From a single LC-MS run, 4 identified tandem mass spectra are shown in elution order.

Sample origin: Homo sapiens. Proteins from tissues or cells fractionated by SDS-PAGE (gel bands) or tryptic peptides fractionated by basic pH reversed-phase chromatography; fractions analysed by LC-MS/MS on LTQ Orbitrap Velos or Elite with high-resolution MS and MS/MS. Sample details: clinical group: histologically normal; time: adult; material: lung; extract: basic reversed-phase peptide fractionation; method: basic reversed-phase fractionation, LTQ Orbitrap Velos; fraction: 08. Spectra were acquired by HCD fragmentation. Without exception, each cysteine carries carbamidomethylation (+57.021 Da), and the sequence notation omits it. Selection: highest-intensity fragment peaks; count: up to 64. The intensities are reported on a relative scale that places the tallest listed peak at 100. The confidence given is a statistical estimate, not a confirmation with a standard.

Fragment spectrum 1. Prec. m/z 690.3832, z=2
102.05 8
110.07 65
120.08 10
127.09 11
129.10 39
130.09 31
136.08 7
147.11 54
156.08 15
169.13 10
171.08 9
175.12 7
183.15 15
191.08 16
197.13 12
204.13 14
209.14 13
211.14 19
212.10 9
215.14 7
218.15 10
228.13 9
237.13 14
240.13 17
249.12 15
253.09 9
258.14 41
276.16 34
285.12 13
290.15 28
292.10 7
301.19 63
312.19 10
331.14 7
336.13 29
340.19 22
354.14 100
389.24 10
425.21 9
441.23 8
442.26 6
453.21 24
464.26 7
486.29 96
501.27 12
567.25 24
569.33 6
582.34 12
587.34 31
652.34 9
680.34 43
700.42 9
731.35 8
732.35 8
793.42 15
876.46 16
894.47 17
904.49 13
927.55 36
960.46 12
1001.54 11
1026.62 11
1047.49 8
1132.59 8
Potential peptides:
1) TDHVNLITPLEK, firm
Protein: Serum amyloid P-component (APCS, P02743)
Taxon: Homo sapiens
Observed mass: 1378.752 Da
Interpreted peaks: 102.05 -> imm. E, 110.07 -> imm. H, 129.10 -> y1-H2O, 130.09 -> y1-NH3, 147.11 -> y1, 183.15 -> int(PL-CO), 197.13 -> int(IT-H2O), 209.14 -> int(HV-CO), 211.14 -> int(PL), 215.14 -> int(IT), 228.13 -> int(NL), 237.13 -> int(HV), 253.09 -> int(DH), 258.14 -> y2-H2O, 276.16 -> y2, 312.19 -> int(ITP), 336.13 -> b3-H2O, 340.19 -> int(PLE), 354.14 -> b3, 389.24 -> y3, 425.21 -> a4, 441.23 -> int(TPLE), 442.26 -> int(NLIT), 453.21 -> b4, 464.26 -> int(HVNL), 486.29 -> y4, 567.25 -> b5, 569.33 -> y5-H2O, 582.34 -> y10^2, 587.34 -> y5, 652.34 -> a6, 680.34 -> b6, 700.42 -> y6, 793.42 -> b7, 876.46 -> b8-H2O, 894.47 -> b8, 927.55 -> y8, 1026.62 -> y9

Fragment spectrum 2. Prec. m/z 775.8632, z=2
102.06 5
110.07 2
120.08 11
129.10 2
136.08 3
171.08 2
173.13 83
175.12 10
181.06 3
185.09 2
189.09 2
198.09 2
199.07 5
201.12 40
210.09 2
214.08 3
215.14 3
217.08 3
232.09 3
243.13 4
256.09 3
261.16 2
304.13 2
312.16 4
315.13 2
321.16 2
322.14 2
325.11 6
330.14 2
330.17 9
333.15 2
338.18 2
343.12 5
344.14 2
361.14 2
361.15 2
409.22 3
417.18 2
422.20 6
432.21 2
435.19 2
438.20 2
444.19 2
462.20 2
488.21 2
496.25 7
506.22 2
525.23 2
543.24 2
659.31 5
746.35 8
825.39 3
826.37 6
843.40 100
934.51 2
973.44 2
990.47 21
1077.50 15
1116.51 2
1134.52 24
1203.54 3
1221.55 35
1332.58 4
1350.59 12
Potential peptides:
1) SLESGSFPSYSAYR, firm
Protein: Collagen alpha-1(XII) chain (COL12A1, Q99715)
Taxon: Homo sapiens
Observed mass: 1549.712 Da
Interpreted peaks: 102.06 -> imm. E, 120.08 -> imm. F, 136.08 -> imm. Y, 173.13 -> a2, 175.12 -> y1, 185.09 -> int(PS), 189.09 -> int(ES-CO), 199.07 -> int(ES-H2O), 201.12 -> b2, 214.08 -> int(SGS-H2O), 215.14 -> int(LE-CO), 217.08 -> int(ES), 232.09 -> int(SGS), 243.13 -> int(LE), 304.13 -> int(YSA-H2O), 312.16 -> b3-H2O, 321.16 -> y2-NH3, 322.14 -> int(YSA), 330.17 -> b3, 338.18 -> y2, 409.22 -> y3, 422.20 -> y7^2, 435.19 -> int(PSYS), 496.25 -> y4, 506.22 -> int(PSYSA), 543.24 -> b6-H2O, 659.31 -> y5, 746.35 -> y6, 825.39 -> y7-H2O, 826.37 -> y7-NH3, 843.40 -> y7, 973.44 -> y8-NH3, 990.47 -> y8, 1077.50 -> y9, 1116.51 -> y10-H2O, 1134.52 -> y10, 1203.54 -> y11-H2O, 1221.55 -> y11, 1332.58 -> y12-H2O, 1350.59 -> y12

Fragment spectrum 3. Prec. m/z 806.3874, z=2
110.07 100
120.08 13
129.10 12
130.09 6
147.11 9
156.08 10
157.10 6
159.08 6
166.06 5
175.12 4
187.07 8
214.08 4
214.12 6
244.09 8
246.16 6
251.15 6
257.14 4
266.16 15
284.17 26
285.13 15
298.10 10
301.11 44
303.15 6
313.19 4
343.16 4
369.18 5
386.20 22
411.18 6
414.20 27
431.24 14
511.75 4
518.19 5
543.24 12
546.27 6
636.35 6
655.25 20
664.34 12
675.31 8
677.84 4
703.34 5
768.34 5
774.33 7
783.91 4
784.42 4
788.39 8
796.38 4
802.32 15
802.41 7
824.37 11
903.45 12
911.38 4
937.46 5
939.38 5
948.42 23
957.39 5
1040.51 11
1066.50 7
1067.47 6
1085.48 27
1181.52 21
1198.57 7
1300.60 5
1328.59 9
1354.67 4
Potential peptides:
1) DAGGLIHCIEDFHK, firm
Protein: Lipoma-preferred partner (LPP, Q93052)
Taxon: Homo sapiens
Observed mass: 1610.760 Da
Interpreted peaks: 110.07 -> imm. H, 120.08 -> imm. F, 129.10 -> y1-H2O, 130.09 -> y1-NH3, 147.11 -> y1, 159.08 -> a2, 187.07 -> b2, 244.09 -> b3, 251.15 -> int(IH), 257.14 -> int(FH-CO), 266.16 -> y2-H2O, 284.17 -> y2, 285.13 -> int(FH), 298.10 -> int(HC), 301.11 -> b4, 386.20 -> a5, 411.18 -> int(IHC), 414.20 -> b5, 431.24 -> y3, 518.19 -> int(CIED), 543.24 -> y8^2, 546.27 -> y4, 636.35 -> a7, 664.34 -> b7, 675.31 -> y5, 788.39 -> y6, 796.38 -> a8, 824.37 -> b8, 937.46 -> b9, 948.42 -> y7, 1066.50 -> b10, 1067.47 -> y8-H2O, 1085.48 -> y8, 1181.52 -> b11, 1198.57 -> y9, 1300.60 -> a12, 1328.59 -> b12

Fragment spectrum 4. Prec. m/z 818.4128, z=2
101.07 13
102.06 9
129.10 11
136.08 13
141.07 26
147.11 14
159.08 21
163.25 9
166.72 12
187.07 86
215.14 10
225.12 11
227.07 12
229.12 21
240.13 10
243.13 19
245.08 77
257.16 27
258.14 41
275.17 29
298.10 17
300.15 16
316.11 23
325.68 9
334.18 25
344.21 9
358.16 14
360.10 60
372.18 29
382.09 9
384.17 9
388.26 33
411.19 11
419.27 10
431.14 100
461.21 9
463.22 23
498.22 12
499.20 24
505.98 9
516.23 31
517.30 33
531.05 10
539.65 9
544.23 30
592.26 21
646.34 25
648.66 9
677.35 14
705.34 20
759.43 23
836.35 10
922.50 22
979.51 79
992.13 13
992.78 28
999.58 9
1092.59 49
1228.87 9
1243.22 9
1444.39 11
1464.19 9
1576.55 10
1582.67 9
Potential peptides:
1) ADEDILGYLEELQK, firm
Protein: Protein phosphatase 1 regulatory subunit 12A (PPP1R12A, O14974)
Taxon: Homo sapiens
Observed mass: 1634.811 Da
Interpreted peaks: 101.07 -> imm. Q, 102.06 -> imm. E, 129.10 -> y1-H2O, 136.08 -> imm. Y, 147.11 -> y1, 159.08 -> a2, 187.07 -> b2, 215.14 -> int(LE-CO), 225.12 -> int(LE-H2O), 227.07 -> int(DE-H2O), 229.12 -> int(DI), 243.13 -> int(LE), 245.08 -> int(DE), 257.16 -> y2-H2O, 258.14 -> y2-NH3, 275.17 -> y2, 298.10 -> b3-H2O, 316.11 -> b3, 334.18 -> int(LGY), 358.16 -> int(EDI), 360.10 -> int(DED), 372.18 -> int(LEE), 388.26 -> y3, 431.14 -> b4, 516.23 -> a5, 517.30 -> y4, 544.23 -> b5, 646.34 -> y5, 759.43 -> y6, 922.50 -> y7, 979.51 -> y8, 1092.59 -> y9